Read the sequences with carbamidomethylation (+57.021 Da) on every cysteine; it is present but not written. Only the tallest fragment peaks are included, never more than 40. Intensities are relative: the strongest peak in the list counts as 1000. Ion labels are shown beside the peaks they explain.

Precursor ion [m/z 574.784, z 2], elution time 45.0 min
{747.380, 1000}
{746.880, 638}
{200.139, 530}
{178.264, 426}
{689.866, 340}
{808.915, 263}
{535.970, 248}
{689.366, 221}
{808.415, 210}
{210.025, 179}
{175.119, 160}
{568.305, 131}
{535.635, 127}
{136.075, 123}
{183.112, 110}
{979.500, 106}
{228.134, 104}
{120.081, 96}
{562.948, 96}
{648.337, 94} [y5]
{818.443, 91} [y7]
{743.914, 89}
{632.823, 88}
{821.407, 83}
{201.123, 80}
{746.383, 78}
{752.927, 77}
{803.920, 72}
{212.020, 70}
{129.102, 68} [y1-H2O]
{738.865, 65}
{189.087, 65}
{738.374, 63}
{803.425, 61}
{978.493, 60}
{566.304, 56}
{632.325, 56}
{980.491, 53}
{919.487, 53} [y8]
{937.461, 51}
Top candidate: DNTGILECVK (high, 90%)
Mods: only the fixed ones; Elemental formula: C47H81N13O18S; Theoretical neutral mass: 1147.5543 Da; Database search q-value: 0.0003

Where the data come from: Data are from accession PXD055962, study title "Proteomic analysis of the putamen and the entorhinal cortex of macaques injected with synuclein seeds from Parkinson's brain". Proteolysis was carried out with trypsin. Instrument used: Orbitrap Fusion Lumos. Fragmentation used: HCD.